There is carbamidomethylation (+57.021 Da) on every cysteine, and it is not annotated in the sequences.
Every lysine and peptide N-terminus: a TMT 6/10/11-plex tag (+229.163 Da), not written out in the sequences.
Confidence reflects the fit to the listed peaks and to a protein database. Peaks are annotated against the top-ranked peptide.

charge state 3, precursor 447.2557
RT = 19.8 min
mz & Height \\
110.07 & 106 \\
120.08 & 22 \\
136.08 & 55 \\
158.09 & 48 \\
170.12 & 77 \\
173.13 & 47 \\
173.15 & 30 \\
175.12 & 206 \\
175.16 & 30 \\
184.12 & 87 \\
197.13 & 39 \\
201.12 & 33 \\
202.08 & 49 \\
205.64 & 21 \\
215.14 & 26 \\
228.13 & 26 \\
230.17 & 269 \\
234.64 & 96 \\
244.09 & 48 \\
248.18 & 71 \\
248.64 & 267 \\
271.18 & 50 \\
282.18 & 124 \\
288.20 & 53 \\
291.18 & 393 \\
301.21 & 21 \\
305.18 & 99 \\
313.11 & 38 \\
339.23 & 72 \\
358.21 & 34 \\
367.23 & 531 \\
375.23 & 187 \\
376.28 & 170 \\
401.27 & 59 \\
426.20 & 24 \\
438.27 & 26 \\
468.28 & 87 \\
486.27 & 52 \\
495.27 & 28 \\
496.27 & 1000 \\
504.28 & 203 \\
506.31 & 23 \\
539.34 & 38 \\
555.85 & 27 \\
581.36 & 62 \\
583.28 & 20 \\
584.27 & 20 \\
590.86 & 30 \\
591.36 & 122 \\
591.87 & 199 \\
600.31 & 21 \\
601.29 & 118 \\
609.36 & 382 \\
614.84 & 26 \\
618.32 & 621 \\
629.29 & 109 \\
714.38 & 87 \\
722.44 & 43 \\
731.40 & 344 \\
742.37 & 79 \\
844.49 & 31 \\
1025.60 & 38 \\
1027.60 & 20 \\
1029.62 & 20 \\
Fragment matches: 496.27 (b2), 618.32 (y5), 367.23 (b1), 609.36 (b3), 731.40 (y6), 230.17 (whole tag), 248.64 (b2²⁺), 175.12 (y1), 504.28 (y4), 375.23 (y3), 601.29 (y5-NH3), 110.07 (immonium H), 305.18 (b3²⁺), 714.38 (y6-NH3), 184.12 (b1²⁺), 468.28 (a2), 339.23 (a1), 581.36 (a3), 288.20 (y2), 486.27 (y4-H2O), 271.18 (y2-NH3), 244.09 (int. NE), 158.09 (y1-NH3), 173.13 (int. SI-CO), 722.44 (b4), 358.21 (y3-NH3), 201.12 (int. SI), 844.49 (y7), 228.13 (int. LN), 600.31 (y5-H2O)
Proposed peptide: HEILNESIR, probability 99%
Modifications: only the fixed ones
Chemical formula: C55[13C]4H99N16[15N]O18
Theoretical neutral mass: 1338.7459 Da
Precursor error: -0.4 ppm
Matched intensity: 71%
Backbone bonds with an ion: 8 of 8
Protein: Alpha/beta fold hydrolase (EU348_16885, A0A411DQW9)
Order taken from the database: none

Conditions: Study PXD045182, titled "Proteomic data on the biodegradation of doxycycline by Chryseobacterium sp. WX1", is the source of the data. Material from Chryseobacterium sp. P567 was analysed. The sample: strain: WX1; material: cells; time: 24 h; medium: doxycycline degradation medium. Proteolysis was carried out with trypsin. Which instrument and fragmentation? Orbitrap Exploris 480 and HCD.